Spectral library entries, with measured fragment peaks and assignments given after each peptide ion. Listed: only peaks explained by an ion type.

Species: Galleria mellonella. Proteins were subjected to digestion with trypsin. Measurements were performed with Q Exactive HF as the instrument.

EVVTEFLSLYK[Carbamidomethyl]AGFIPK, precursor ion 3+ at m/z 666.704
201.124|999 <a(2)+>,
203.103|141 <internal TE-CO>,
211.108|120 <b(2)-H2O+>,
213.087|56 <internal TE-H2O>,
226.155|162 <y(2)-H2O+>,
229.119|325 <b(2)+>,
231.097|323 <internal TE>,
233.165|98 <internal FL-CO>,
244.166|968 <y(2)+>,
249.124|75 <internal EF-CO>,
261.160|58 <internal FL>,
276.135|34 <internal AGF>,
277.118|81 <internal EF>,
310.177|87 <b(3)-H2O+>,
348.193|51 <internal FLS>,
349.189|51 <internal YK[Carbamidomethyl]>,
357.250|62 <y(3)+>,
378.167|206 <internal TEF>,
411.225|103 <b(4)-H2O+>,
477.232|43 <internal VTEF>,
490.784|35 <y(8)++>,
561.345|90 <y(5)+>,
590.842|110 <y(10)++>,
591.342|117 <y(10)++ iso1>,
632.379|155 <y(6)+>,
647.384|80 <y(11)++>,
720.918|108 <y(12)++>,
785.440|44 <y(13)++>,
817.495|145 <y(7)+>,
835.965|47 <y(14)++>,
836.462|74 <y(14)++ iso1>,
980.559|236 <y(8)+>,
1093.646|112 <y(9)+>,
1180.674|288 <y(10)+>,
1293.760|92 <y(11)+>
Posterior probability: 90%